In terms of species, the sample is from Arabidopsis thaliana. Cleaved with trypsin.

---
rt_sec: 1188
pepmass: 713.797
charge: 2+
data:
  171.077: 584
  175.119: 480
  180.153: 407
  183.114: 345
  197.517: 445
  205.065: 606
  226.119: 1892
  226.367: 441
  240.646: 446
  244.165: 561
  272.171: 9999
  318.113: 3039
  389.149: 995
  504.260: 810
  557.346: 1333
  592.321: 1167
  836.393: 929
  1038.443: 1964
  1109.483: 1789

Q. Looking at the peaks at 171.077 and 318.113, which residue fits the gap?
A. The match is methionine (M) with oxidation: gap 147.036, residue mass 147.035.

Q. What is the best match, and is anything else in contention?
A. {"[Acetyl]-AGM[Oxidation]ASDGTQYDPR": 0.99}

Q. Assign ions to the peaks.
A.
  175.119 y1
  272.171 y2
  836.393 y7
  1038.443 y9
  1109.483 y10
  171.077 b2
  318.113 b3
  389.149 b4
  205.065 internal GM[Oxidation]

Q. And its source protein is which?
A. Eukaryotic initiation factor 4A-3 (TIF4A-3, Q9CAI7), residues 2 to 14; the same sequence is also encoded elsewhere (other genes: 1).

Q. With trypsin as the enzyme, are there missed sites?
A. No missed cleavages.

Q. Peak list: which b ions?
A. b2, b3 and b4.

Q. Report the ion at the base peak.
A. Assignment for m/z 272.171: y2, i.e. the last 2 residues (PR), charge 1+.